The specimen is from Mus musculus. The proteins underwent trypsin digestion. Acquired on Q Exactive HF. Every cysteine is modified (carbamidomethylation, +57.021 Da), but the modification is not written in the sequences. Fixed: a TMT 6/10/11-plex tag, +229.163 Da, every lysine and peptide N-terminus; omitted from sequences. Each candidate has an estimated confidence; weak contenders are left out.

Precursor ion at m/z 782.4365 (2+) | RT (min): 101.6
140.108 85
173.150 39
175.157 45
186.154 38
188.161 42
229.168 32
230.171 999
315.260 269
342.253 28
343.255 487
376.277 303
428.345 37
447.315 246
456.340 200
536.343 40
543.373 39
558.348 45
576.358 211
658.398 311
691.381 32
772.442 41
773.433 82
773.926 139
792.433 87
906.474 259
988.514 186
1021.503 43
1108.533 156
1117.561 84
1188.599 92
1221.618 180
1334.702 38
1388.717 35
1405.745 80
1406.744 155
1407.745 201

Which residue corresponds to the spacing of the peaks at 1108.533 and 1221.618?
The gap equals 113.085 and corresponds to leucine or isoleucine (L/I), which has a residue mass of 113.084.

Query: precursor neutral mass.
1562.858 Da [(m/z − 1.00728) × 2].

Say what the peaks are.
376.28 is y1 +K; 447.32 is y2 +A; 576.36 is y3 +E; 691.38 is y4 +D; 792.43 is y5 +T; 906.47 is y6 +N; 1021.50 is y7 +D; 1108.53 is y8 +S; 1221.62 is y9 +L; 343.26 is b1 +L; 456.34 is b2 +L; 543.37 is b3 +S; 658.40 is b4 +D; 772.44 is b5 +N; 988.51 is b7 +TD; 1117.56 is b8 +E; 1188.60 is b9 +A; 558.35 is y3-H2O; 315.26 is a1; 428.35 is a2; 773.43 is p-H2O++; 773.93 is p-NH3++; 230.17 is intact tag

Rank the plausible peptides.
LLSDNTDEAK
Confidence in the match: confident
Alternatives: none found

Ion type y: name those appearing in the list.
y1, y2, y3, y4, y5, y6, y7, y8 and y9.

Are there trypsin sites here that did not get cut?
No missed sites.

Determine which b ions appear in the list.
b1, b2, b3, b4, b5, b7, b8 and b9.